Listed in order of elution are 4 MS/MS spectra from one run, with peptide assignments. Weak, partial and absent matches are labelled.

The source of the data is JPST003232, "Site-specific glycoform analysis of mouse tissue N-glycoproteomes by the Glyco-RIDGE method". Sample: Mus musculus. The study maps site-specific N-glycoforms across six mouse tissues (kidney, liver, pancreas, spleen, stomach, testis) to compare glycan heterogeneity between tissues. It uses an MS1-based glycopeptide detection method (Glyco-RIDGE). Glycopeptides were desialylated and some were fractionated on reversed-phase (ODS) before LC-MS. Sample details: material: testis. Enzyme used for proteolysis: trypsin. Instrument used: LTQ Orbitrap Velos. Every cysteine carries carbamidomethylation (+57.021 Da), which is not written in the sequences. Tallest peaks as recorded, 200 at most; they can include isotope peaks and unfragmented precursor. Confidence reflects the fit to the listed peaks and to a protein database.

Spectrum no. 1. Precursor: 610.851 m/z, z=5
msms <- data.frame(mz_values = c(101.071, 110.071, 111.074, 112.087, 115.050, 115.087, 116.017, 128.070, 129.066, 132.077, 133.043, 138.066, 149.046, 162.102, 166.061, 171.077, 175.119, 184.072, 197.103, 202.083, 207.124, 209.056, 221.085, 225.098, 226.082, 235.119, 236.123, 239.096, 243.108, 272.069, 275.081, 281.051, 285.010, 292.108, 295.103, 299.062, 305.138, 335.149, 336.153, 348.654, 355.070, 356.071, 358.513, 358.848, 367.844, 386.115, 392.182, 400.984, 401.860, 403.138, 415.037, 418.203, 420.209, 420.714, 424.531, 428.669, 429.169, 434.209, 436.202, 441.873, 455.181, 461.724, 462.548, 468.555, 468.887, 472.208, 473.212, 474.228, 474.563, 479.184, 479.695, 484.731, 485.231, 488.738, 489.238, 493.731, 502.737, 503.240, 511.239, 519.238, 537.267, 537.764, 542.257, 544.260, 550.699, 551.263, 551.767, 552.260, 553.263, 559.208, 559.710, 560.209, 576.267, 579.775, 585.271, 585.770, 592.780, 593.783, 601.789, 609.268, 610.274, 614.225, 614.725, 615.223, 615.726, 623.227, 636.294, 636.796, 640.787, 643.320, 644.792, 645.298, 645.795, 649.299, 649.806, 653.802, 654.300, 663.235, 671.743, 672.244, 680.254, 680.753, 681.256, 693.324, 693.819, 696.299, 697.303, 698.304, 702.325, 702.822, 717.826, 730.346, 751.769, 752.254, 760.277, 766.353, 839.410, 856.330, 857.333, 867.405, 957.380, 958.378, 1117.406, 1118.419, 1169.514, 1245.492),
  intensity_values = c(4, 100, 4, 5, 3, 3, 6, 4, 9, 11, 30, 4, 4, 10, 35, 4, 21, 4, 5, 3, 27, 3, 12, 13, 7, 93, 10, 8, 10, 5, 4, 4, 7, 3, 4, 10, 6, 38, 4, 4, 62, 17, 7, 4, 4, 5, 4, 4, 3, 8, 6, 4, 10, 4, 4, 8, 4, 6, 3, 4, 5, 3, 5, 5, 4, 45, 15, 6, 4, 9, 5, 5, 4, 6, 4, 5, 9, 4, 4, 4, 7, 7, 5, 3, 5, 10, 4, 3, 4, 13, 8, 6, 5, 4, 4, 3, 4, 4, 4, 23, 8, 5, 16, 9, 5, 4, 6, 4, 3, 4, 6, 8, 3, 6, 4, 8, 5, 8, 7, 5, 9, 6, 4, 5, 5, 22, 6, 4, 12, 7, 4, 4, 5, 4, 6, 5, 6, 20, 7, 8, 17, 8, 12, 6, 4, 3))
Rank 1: PHSSSRPQSHTSNQCNQCTCSHHCR
ID confidence: 99%
Calculated mass: 3049.2257 Da | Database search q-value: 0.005 | From protein: Nuclear transition protein 2 (Tnp2, P11378)
Peaks accounted for:
y1 175.119
y2 335.149
y3 472.208
y4²⁺ 305.138
y5 696.299
y5²⁺ 348.654
y6 856.330
y6²⁺ 428.669
y7 957.380
y8 1117.406
y8²⁺ 559.208
y10²⁺ 680.254
y11²⁺ 760.277
b2 235.119
b10²⁺ 551.263
b10³⁺ 367.844
b11²⁺ 601.789
b12²⁺ 645.298
b13²⁺ 702.325
b13³⁺ 468.555
b14²⁺ 766.353
b14³⁺ 511.239
y3-NH3 455.181
y8-NH3²⁺ 550.699
y9-H2O²⁺ 614.225
y9-NH3²⁺ 614.725
y10-NH3²⁺ 671.743
y11-NH3²⁺ 751.769
b10-H2O²⁺ 542.257
b11-H2O²⁺ 592.780
b12-H2O²⁺ 636.294
b13-H2O²⁺ 693.324
a2 207.124
internal-SN-H2O 184.072
internal-HS-CO 197.103
internal-SN 202.083
internal-HS 225.098
internal-NQ 243.108
internal-CN 275.081
internal-NQC 403.138
internal-SSSR 418.203
imm Q 101.071
imm H 110.071
imm R-NH3 112.087
imm C(cam) 133.043
imm H M+1 111.074
b2 M+1 236.123
y2 M+1 336.153
y6²⁺ M+1 429.169
b13³⁺ M+1 468.887
y3 M+1 473.212
b10²⁺ M+1 551.767
y8²⁺ M+1 559.710
y8²⁺ M+2 560.209
y9-NH3²⁺ M+1 615.223
y9-NH3²⁺ M+2 615.726
b12-H2O²⁺ M+1 636.796
b12²⁺ M+1 645.795
y10-NH3²⁺ M+1 672.244
y10²⁺ M+1 680.753
y10²⁺ M+2 681.256
y5 M+1 697.303
y5 M+2 698.304
b13²⁺ M+1 702.822
y6 M+1 857.333
y7 M+1 958.378
y8 M+1 1118.419

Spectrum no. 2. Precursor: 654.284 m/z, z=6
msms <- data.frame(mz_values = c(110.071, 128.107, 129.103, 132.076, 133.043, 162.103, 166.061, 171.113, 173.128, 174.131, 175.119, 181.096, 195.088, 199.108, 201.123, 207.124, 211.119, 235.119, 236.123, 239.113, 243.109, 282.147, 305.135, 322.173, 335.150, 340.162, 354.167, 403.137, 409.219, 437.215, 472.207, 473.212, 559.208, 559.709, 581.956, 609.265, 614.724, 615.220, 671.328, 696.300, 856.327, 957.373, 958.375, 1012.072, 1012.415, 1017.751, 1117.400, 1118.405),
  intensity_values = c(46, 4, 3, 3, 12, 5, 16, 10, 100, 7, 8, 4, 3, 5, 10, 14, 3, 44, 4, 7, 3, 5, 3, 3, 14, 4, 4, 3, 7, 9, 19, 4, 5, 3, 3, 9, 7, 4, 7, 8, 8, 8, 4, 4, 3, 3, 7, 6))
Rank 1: SLPTTHPHPHSSSRPQSHTSNQCNQCTCSHHCR
ID confidence: 90%
Calculated mass: 3919.6605 Da | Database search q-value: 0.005 | From protein: Nuclear transition protein 2 (Tnp2, P11378)
Peaks accounted for:
y1 175.119
y2 335.150
y3 472.207
y4 609.265
y4²⁺ 305.135
y5 696.300
y6 856.327
y7 957.373
y8 1117.400
y8²⁺ 559.208
b2 201.123
y9-NH3²⁺ 614.724
a2 173.128
internal-PT-CO 171.113
internal-PT-H2O 181.096
internal-PT 199.108
internal-HP-CO 207.124
internal-TH-CO 211.119
internal-HP 235.119
internal-TH 239.113
internal-NQ 243.109
internal-TTH 340.162
internal-NQC 403.137
internal-PTTH 437.215
internal-PTTHPH 671.328
imm H 110.071
imm C(cam) 133.043
a2 M+1 174.131
internal-HP M+1 236.123
y3 M+1 473.212
y8²⁺ M+1 559.709
y7 M+1 958.375
y8 M+1 1118.405

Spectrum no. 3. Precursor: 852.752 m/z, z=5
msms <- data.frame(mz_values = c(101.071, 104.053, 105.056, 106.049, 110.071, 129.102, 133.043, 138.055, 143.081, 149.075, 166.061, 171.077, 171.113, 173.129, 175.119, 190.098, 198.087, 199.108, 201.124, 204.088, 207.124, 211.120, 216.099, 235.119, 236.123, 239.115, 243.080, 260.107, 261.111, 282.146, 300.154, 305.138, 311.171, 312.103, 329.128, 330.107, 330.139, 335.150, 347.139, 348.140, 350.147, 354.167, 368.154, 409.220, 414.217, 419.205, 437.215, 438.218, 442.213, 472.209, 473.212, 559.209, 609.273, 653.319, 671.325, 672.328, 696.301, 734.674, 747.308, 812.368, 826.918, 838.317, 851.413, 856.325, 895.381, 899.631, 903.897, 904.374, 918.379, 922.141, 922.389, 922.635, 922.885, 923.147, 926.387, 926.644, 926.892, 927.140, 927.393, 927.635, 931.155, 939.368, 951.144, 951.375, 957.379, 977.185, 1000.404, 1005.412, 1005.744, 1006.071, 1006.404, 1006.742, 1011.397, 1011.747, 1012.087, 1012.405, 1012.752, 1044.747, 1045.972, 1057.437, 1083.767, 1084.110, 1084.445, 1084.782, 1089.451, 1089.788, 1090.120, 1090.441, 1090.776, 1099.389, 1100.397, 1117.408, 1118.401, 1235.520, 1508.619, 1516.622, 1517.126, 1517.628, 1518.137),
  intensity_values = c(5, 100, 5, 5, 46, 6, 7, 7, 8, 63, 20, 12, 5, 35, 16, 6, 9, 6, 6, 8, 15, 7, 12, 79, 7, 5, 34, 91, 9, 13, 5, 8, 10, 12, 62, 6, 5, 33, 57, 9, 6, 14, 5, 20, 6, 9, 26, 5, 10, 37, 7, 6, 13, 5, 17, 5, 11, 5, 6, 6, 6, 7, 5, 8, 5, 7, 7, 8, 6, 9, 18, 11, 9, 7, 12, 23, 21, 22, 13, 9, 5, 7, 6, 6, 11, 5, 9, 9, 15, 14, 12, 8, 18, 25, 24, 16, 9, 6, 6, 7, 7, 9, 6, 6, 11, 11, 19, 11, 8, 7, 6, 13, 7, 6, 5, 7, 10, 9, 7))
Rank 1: MQSLPTTHPHPHS(ph)SSRPQSHTSNQCNQCTCSHHCR
ID confidence: 15%
Close rivals: MQSLPTTHPHPHSSS(ph)RPQSHTSNQCNQCTCSHHCR, 10%; MQSLPTTHPHPHSS(ph)SRPQSHTSNQCNQCTCSHHCR, 10%; MQSLPTT(ph)HPHPHSSSRPQSHTSNQCNQCTCSHHCR, 10%; something else, 55%
Peaks accounted for (best match):
y1 175.119
y2 335.150
y3 472.209
y4 609.273
y4²⁺ 305.138
y5 696.301
y6 856.325
y7 957.379
y8 1117.408
y8²⁺ 559.209
b2 260.107
b3 347.139
y6-H2O 838.317
y7-H2O 939.368
y8-H2O 1099.389
y25-H3PO4²⁺ 1516.622
b2-NH3 243.080
b3-H2O 329.128
b4-H2O 442.213
internal-PT-CO 171.113
internal-SL-CO 173.129
internal-QS-H2O 198.087
internal-PT 199.108
internal-SL 201.124
internal-HP-CO 207.124
internal-TH-CO 211.120
internal-QS 216.099
internal-HP 235.119
internal-TH 239.115
internal-PTT-H2O 282.146
internal-PTT 300.154
internal-SNQ 330.139
internal-PTTH 437.215
internal-PTTHPH 671.325
imm Q 101.071
imm M 104.053
imm H 110.071
imm C(cam) 133.043
imm M M+1 105.056
internal-HP M+1 236.123
b2 M+1 261.111
b3 M+1 348.140
internal-PTTH M+1 438.218
y3 M+1 473.212
internal-PTTHPH M+1 672.328
y8-H2O M+1 1100.397
y8 M+1 1118.401
y25-H3PO4²⁺ M+1 1517.126
y25-H3PO4²⁺ M+2 1517.628
y25-H3PO4²⁺ M+3 1518.137

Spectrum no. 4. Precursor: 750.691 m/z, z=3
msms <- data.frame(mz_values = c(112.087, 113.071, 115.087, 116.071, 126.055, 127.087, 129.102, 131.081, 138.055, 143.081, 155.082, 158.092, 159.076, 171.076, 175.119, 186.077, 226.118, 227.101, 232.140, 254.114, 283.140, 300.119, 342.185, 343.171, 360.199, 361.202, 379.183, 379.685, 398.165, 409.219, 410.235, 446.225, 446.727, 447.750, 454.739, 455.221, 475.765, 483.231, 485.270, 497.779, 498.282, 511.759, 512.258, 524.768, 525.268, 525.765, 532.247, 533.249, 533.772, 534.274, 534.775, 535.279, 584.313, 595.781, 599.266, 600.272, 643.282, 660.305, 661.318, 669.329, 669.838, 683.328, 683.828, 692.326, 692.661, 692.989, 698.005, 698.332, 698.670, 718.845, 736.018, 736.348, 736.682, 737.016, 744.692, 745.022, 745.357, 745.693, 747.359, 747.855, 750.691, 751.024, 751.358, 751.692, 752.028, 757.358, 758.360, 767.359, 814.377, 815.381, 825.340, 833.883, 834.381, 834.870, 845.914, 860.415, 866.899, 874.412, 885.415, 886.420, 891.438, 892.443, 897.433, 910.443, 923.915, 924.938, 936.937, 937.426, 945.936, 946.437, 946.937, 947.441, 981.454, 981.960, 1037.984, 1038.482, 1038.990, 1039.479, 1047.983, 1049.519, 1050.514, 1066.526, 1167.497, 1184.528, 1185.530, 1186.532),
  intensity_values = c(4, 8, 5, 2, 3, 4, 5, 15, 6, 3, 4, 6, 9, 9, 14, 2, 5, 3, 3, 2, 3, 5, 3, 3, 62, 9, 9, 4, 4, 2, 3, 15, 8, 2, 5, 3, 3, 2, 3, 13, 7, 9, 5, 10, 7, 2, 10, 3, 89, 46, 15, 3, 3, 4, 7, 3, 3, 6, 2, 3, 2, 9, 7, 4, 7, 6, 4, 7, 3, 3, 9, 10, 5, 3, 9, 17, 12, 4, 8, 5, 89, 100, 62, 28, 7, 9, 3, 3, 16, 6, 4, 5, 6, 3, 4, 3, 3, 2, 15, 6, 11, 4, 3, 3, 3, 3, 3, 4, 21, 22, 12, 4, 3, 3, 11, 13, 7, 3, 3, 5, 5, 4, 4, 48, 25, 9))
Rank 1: GTP(ox)GVRGPRGDP(ox)GEAGPQGDQGR
ID confidence: 75%
Close rivals: something else, 25%
Peaks accounted for:
y1 175.119
y2 232.140
y3 360.199
y5 532.247
y6 660.305
y7 757.358
y7²⁺ 379.183
y8 814.377
y9 885.415
y12 1184.528
y17²⁺ 833.883
y21³⁺ 698.005
b2 159.076
b6 584.313
b9²⁺ 447.750
b11²⁺ 533.772
b14²⁺ 683.328
b15²⁺ 718.845
b16²⁺ 747.359
b20²⁺ 945.936
y1-NH3 158.092
y3-NH3 343.171
y6-NH3 643.282
y12-NH3 1167.497
y20-NH3²⁺ 981.454
y21-NH3²⁺ 1037.984
b3-H2O 254.114
b11-NH3 1049.519
b11-H2O²⁺ 524.768
b20-H2O²⁺ 936.937
b20-NH3²⁺ 937.426
a2 131.081
precursor-H2O³⁺ 744.692
precursor-NH3³⁺ 745.022
precursor³⁺ 750.691
internal-GP-CO 127.087
internal-P(ox)G-CO 143.081
internal-GP 155.082
internal-P(ox)G 171.076
internal-PQ 226.118
internal-GPQ 283.140
internal-P(ox)GE 300.119
internal-PQGD 398.165
imm R-NH3 112.087
y3 M+1 361.202
y7²⁺ M+1 379.685
b11-H2O²⁺ M+1 525.268
y5 M+1 533.249
b11²⁺ M+1 534.274
b11²⁺ M+2 534.775
b11²⁺ M+3 535.279
b14²⁺ M+1 683.828
precursor-NH3³⁺ M+1 745.357
precursor-NH3³⁺ M+2 745.693
b16²⁺ M+1 747.855
precursor³⁺ M+1 751.024
precursor³⁺ M+2 751.358
precursor³⁺ M+3 751.692
y7 M+1 758.360
y8 M+1 815.381
y17²⁺ M+1 834.381
y9 M+1 886.420
b20²⁺ M+1 946.437
b20²⁺ M+2 946.937
b20²⁺ M+3 947.441
y20-NH3²⁺ M+1 981.960
y21-NH3²⁺ M+1 1038.482
y21-NH3²⁺ M+2 1038.990
b11-NH3 M+1 1050.514
y12 M+1 1185.530
y12 M+2 1186.532